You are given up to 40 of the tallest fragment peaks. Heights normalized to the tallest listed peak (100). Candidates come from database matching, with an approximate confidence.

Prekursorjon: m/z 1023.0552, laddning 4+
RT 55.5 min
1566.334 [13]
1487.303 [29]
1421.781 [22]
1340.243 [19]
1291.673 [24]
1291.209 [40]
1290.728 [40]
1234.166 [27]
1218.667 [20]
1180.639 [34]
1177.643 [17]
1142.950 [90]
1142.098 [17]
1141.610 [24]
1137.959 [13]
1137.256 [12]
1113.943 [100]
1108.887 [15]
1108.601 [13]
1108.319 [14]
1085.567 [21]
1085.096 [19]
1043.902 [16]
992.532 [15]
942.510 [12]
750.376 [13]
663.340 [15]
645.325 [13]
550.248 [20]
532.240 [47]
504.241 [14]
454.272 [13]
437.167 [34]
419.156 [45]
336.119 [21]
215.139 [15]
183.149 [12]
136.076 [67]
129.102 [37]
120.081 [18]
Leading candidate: DGYTLLSPLGVMYVLNALGGKHGIGRVDIVENRFVGMK, high
PTMs: none
Calculated monoisotopic mass: 4088.1703 Da
Precursor mass error: +5.2 ppm
Matched intensity: 76%
From protein: Argininosuccinate synthase (argG, B2UP27)
Species: Akkermansia muciniphila
Residues whose order the peaks leave open: D1-Y3, P8-L9, G10-V11, N16-A17, G19-K38
Peak annotations:
- imm. F, 120.081
- y(1)-H2O, 129.102
- imm. Y, 136.076
- TL internal, 215.139
- b(3), 336.119
- b(4)-H2O, 419.156
- b(4), 437.167
- b(5)-H2O, 532.240
- b(5), 550.248
- b(6)-H2O, 645.325
- b(6), 663.340
- b(7), 750.376
- b(9)-H2O, 942.510
- y(29)^3, 1043.902
- y(20)^2, 1085.096
- y(31)^3, 1113.943
- y(21)^2, 1141.610
- b(22)-NH3^2, 1142.098
- y(32)^3, 1142.950
- y(33)^3, 1180.639
- y(23)^2, 1234.166
- y(24)^2, 1290.728
- y(25)^2, 1340.243
- y(26)^2, 1421.781
- y(27)^2, 1487.303

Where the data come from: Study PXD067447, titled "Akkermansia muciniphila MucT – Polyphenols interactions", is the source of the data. Source species: Akkermansia muciniphila ATCC BAA-835. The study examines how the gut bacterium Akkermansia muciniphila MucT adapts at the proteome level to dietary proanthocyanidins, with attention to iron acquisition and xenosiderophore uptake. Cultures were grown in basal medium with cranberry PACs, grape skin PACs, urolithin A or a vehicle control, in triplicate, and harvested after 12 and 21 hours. The sample: strain: MucT (ATCC BAA-835); material: cells; medium: basal medium; treatment: vehicle control; time: 21 h. The proteins had been digested by trypsin. MS/MS on Orbitrap Exploris 480, fragmentation by HCD.